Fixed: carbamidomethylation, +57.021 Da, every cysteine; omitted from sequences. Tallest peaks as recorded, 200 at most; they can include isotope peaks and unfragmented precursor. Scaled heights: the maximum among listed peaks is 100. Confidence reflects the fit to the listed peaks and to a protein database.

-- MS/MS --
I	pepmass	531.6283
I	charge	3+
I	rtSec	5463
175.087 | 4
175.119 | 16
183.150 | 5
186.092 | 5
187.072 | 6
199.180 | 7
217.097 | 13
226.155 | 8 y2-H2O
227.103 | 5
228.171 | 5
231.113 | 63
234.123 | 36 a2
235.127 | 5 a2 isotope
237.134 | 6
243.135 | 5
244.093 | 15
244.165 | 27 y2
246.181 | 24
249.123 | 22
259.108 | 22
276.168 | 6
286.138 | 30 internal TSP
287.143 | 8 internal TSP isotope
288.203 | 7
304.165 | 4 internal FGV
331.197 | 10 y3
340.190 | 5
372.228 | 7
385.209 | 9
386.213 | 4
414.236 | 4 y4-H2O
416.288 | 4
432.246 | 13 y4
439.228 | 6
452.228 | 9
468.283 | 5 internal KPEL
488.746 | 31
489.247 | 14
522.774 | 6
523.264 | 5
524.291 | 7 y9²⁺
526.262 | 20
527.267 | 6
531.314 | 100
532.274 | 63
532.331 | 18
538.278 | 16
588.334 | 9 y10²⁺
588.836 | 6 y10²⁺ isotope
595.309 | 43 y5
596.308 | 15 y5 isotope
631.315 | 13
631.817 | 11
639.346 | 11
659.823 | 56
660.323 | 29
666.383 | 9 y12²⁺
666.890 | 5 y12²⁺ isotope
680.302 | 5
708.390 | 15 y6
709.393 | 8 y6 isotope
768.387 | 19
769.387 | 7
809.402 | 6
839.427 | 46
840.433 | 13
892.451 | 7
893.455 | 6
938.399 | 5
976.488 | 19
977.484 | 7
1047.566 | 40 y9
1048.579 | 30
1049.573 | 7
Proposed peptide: NFGVKPELIYTSPK (confidence 99%)
Modified residues: none
Elemental formula: C75H117N17O21
Mass error: +1.3 ppm
Intensity explained: 26%
Cleavages seen: 8 of 13
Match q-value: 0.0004
Protein's organism: Aquifex aeolicus
Probable second peptide in the scan: EFGGEVHAEISYTR (3+, m/z 532.25): y1 175.119, y2 276.168, y3 439.228, y4 526.262, y5 639.346, y6 768.387, y7 839.427, y8 976.488

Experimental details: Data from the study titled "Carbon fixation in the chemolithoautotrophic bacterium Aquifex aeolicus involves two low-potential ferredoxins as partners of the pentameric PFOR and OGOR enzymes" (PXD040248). Material from Aquifex aeolicus was analysed. Conditions of this sample: strain: VF5; material: cells; medium: SME mineral medium with H2/CO2 and thiosulfate; time: late exponential phase; extract: soluble fraction. enzyme=trypsin. Fragmentation was carried out by HCD, with Q Exactive as the instrument.